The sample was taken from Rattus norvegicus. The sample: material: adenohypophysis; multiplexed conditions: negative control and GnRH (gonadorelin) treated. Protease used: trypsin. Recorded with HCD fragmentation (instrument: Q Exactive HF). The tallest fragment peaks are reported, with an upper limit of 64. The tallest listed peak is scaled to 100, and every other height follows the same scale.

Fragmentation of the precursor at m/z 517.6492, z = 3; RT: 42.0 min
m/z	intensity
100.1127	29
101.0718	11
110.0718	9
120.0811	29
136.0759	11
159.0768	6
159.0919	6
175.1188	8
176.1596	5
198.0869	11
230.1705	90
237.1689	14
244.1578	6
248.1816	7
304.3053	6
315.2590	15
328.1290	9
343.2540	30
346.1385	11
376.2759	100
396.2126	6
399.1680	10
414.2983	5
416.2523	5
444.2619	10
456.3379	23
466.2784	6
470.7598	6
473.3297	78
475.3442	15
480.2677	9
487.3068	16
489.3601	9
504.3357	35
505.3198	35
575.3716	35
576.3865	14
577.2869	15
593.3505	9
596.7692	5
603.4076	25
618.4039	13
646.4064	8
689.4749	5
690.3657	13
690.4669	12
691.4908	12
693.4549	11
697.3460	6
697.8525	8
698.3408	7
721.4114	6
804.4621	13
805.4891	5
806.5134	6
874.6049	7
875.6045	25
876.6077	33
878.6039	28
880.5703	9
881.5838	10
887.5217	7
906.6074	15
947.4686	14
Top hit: (+229.16)-LLFSNTAAQK(+229.16)
Estimated probability: 99%
PTMs: a TMT 6/10/11-plex tag on the N-terminus and a TMT 6/10/11-plex tag on K10; Chemical formula: C65[13C]8H121N15[15N]2O19; Precursor error: +1.5 ppm; Share of listed intensity explained: 41%; Stretches of unproven order: S4-T6
Interpreted peaks:
100.1127	29	none
101.0718	11	imm(Q)
110.0718	9	none
120.0811	29	imm(F)
136.0759	11	none
159.0768	6	none
159.0919	6	none
175.1188	8	none
176.1596	5	none
198.0869	11	none
230.1705	90	cleaved tag
237.1689	14	none
244.1578	6	y2-NH3++
248.1816	7	none
304.3053	6	none
315.2590	15	a1
328.1290	9	none
343.2540	30	b1
346.1385	11	none
376.2759	100	y1
396.2126	6	none
399.1680	10	none
414.2983	5	none
416.2523	5	none
444.2619	10	none
456.3379	23	b2
466.2784	6	none
470.7598	6	none
473.3297	78	none
475.3442	15	none
480.2677	9	none
487.3068	16	y2-NH3
489.3601	9	none
504.3357	35	y2
505.3198	35	none
575.3716	35	y3
576.3865	14	none
577.2869	15	none
593.3505	9	none
596.7692	5	none
603.4076	25	b3
618.4039	13	none
646.4064	8	y4
689.4749	5	none
690.3657	13	none
690.4669	12	none
691.4908	12	none
693.4549	11	none
697.3460	6	none
697.8525	8	none
698.3408	7	none
721.4114	6	none
804.4621	13	none
805.4891	5	none
806.5134	6	none
874.6049	7	none
875.6045	25	none
876.6077	33	none
878.6039	28	none
880.5703	9	none
881.5838	10	none
887.5217	7	b6-H2O
906.6074	15	none
947.4686	14	none